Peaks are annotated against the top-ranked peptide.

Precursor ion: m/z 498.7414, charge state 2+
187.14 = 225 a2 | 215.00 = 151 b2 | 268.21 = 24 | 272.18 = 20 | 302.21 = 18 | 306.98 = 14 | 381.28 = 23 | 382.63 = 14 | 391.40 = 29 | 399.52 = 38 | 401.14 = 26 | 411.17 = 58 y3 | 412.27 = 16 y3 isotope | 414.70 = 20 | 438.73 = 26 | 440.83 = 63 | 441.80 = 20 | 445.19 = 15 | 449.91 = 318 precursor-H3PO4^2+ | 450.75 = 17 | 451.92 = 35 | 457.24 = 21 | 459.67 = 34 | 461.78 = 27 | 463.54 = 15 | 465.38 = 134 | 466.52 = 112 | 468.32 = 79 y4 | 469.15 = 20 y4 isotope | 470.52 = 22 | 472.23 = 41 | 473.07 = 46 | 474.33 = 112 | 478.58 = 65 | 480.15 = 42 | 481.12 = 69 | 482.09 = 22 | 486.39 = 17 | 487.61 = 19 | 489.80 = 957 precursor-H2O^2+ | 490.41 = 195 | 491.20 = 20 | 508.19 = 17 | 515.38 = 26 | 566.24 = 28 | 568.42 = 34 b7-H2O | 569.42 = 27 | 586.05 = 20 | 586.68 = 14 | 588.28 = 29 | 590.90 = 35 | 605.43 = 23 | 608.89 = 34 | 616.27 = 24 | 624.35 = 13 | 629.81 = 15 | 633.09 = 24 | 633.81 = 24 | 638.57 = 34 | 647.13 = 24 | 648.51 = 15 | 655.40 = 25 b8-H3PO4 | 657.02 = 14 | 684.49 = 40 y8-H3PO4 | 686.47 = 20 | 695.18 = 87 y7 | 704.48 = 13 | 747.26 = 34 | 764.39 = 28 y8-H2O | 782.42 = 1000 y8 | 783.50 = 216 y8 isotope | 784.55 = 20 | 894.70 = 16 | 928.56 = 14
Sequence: TLSGGLGS(ph)PK
Confidence in the match: almost certain, 99%
Molecular formula: C39H70N11O17P; Calculated monoisotopic mass: 995.4689 Da; Precursor error: -0.6 ppm; Share of listed intensity explained: 62%; Cleavages seen: 4 of 9; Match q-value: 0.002; Observed mass: 995.468 Da

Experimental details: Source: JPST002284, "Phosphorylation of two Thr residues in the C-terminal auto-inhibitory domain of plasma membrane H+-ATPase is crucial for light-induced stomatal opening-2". This one is from Arabidopsis thaliana. Phosphoproteome analysis of Arabidopsis guard cell protoplasts from wild type and phot1-5 phot2-1 mutant, kept under red light with or without a blue light pulse. The aim is to find which H+-ATPase sites are phosphorylated in response to blue light in a phototropin-dependent way. Experimental condition: material: guard cell protoplasts; extract: phosphopeptide enrichment (HAMMOC titania). Proteins were digested with trypsin. Mass spectrometer used: LTQ Orbitrap. Expect fragment mass errors of up to 0.5 m/z.